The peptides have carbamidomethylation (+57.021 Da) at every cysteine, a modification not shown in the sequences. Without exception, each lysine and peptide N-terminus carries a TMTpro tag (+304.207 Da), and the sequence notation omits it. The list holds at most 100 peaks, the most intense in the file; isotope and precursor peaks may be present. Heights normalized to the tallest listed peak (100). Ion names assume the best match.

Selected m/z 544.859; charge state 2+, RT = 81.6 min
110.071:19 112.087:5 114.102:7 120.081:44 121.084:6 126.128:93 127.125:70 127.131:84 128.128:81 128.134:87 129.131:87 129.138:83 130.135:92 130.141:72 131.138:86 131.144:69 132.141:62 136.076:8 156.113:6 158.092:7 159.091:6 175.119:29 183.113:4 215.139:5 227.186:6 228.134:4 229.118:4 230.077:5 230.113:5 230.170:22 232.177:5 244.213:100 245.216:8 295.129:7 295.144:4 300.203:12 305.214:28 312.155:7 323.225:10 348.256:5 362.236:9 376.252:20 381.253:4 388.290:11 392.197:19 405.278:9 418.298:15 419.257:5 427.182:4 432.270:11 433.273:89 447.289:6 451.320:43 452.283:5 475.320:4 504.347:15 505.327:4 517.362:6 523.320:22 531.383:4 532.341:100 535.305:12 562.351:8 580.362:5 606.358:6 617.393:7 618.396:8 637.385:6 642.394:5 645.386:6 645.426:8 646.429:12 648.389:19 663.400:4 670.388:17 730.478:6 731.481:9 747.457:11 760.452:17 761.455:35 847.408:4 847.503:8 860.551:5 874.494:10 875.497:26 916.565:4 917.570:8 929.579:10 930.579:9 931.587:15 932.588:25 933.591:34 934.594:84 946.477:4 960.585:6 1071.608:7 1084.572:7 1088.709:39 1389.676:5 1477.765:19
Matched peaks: R-NH3 immonium at 112.087; tag reporter at 126.128; tag reporter at 127.125; tag reporter at 127.131; tag reporter at 128.128; tag reporter at 128.134; tag reporter at 129.131; tag reporter at 129.138; tag reporter at 130.135; tag reporter at 130.141; tag reporter at 131.138; tag reporter at 131.144; tag reporter at 132.141; y1-NH3 at 158.092; y1 at 175.119; intact tag at 305.214; a1 at 348.256; b1 at 376.252; b2 at 447.289; b4 at 617.393; b5 at 730.478; precursor at 1088.709
Peptide: AALGILAR (0.90)
Theoretical neutral mass: 1087.7038 Da | Cleavages seen: 5 of 7 | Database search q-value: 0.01 | From protein: Uncharacterized protein (Kcnmb4os2, Q9CUD7) | Taxon: Mus musculus

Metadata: The sample was obtained from Mus musculus. Recorded for this sample: material: chondrocytes; extract: total protein (unenriched); fraction: 05. Digestion was done with trypsin. Spectra from Orbitrap Fusion Lumos.